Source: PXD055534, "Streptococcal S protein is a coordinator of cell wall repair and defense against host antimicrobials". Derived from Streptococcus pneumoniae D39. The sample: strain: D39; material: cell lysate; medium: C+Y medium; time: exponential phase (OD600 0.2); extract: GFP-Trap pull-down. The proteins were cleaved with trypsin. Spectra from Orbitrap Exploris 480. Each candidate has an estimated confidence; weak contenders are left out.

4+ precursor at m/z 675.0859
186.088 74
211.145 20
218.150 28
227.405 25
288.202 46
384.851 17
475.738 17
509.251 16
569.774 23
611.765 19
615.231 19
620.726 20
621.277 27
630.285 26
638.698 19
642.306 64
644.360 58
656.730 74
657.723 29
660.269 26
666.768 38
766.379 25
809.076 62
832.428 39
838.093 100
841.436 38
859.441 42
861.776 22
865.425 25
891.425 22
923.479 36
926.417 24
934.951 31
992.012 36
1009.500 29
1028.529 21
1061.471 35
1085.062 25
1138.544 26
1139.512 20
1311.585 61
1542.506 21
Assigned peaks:
| m/z | ion |
|---|---|
| 218.150 | y2 +AK |
| 644.360 | y6 |
| 859.441 | y8 +NT |
| 923.479 | y17^2 |
| 992.012 | y18^2 +H |
| 1085.062 | y20^2 +DA |
| 766.379 | y21^3 +Q |
| 809.076 | y23^3 +GA |
| 838.093 | y24^3 +S |
| 861.776 | y25^3 +A |
| 186.088 | b2 +NA |
| 841.436 | y8-H2O |
Assignment: NASGAQDAHEAIRPSSVFNTPESIAK (confidence 90%)
Theoretical neutral mass: 2696.3154 Da | Backbone bonds with an ion: 10 of 25 | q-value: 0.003 | Protein: DNA topoisomerase 1 (topA, A0A0H2ZPV8) | Location: 345-370 | Observed mass: 2696.314 Da | Stretches of unproven order: G4-A5, D7-A8, E10-F18, N19-T20, P21-I24, A25-K26